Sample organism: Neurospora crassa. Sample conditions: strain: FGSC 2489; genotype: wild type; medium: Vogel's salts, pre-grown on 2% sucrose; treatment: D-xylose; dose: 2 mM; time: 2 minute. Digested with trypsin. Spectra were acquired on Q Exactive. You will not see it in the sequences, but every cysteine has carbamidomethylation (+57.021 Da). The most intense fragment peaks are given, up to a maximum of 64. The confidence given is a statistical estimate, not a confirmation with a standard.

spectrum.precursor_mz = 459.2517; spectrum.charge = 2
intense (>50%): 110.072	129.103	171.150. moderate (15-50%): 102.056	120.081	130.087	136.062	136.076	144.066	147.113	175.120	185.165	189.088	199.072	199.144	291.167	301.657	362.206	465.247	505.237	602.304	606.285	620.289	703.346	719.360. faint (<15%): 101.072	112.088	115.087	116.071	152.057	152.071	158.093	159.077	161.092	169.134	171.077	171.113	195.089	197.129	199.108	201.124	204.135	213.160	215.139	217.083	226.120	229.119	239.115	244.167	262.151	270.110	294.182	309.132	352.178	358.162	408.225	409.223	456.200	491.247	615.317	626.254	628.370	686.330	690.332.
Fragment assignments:
* 147.113 = y1
* 204.135 = y2
* 291.167 = y3
* 362.206 = y4
* 491.247 = y5
* 620.289 = y6
* 719.360 = y7
* 199.144 = b2
* 129.103 = y1-H2O
* 130.087 = y1-NH3
* 171.150 = a2
* 358.162 = VEE internal
* 102.056 = immonium E
Peptide matches:
1. VVVEEASGK - 99%
Mods: none | Formula: C39H68N10O15 | Theoretical neutral mass: 916.4866 Da | Bond coverage: 7 of 8 | Protein: Homoaconitase, mitochondrial (lys-4, Q870W1) | Organism: Neurospora crassa | Neutral mass: 916.489 Da | Order taken from the database: none